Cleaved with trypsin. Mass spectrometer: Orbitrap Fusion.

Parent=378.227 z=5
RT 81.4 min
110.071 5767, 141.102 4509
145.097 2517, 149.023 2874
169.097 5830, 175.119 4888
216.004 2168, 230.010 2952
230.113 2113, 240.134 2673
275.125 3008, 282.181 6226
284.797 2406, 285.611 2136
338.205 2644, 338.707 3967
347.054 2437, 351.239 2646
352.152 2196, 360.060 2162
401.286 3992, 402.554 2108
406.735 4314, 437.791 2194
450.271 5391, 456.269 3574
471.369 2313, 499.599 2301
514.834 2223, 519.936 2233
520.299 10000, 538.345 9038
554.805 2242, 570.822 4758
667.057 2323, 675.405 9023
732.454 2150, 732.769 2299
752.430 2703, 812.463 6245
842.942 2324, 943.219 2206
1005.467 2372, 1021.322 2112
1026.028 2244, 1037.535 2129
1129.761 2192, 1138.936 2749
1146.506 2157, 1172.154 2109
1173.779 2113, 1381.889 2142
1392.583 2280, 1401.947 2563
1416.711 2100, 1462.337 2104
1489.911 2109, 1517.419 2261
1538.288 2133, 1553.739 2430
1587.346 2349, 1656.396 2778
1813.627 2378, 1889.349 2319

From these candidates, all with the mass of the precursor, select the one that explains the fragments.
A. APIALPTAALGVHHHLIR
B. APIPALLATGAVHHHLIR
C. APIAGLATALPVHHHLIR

Option B. For the b and y ions, the match counts are 10 for A, 13 for B and 10 for C.

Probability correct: 99%
Marked peaks:
- 175.119: y1
- 401.286: y3
- 538.345: y4
- 675.405: y5
- 338.205: y5++
- 812.463: y6
- 406.735: y6++
- 456.269: y7++
- 520.299: y9++
- 570.822: y10++
- 169.097: b2
- 282.181: b3
- 450.271: b5
- 141.102: a2
- 230.113: internal ATG
- 275.125: internal HH
- 110.071: immonium H